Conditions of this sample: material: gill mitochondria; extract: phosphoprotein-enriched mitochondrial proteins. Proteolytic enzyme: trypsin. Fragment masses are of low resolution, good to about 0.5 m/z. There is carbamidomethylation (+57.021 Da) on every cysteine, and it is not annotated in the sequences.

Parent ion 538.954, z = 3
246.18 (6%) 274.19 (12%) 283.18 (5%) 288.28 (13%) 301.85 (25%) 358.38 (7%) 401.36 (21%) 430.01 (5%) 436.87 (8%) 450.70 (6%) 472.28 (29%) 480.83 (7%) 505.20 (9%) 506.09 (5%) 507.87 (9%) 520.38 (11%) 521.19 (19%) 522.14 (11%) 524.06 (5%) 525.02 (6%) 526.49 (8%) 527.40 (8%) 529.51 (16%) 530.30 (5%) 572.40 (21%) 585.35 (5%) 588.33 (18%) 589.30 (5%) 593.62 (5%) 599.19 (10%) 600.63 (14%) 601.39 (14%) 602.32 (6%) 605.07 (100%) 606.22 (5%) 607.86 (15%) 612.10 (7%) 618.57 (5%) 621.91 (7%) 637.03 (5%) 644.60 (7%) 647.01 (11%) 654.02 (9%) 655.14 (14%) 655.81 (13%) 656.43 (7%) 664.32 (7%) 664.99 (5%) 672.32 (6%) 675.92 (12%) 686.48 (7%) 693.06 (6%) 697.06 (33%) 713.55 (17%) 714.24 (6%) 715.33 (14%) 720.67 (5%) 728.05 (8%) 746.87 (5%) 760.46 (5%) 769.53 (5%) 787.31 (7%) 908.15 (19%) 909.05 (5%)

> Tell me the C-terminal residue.
The residue is arginine (R).

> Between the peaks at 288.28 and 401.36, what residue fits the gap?
Between the peaks lies a gap of 113.08, matching leucine or isoleucine (L/I), for which the residue mass is 113.08.

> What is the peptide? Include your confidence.
DKWIEDLNEAIIR, 99%

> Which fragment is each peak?
472.28 (y4+ or y8++) | 572.40 (b9++) | 401.36 (y3+) | 607.86 (b10++) | 715.33 (y6+) | 288.28 (y2+) | 507.87 (b8++) | 664.32 (b11++) | 686.48 (y11++) | 358.38 (y6++) | 787.31 (b6+) | 672.32 (b5+) | 450.70 (b7++)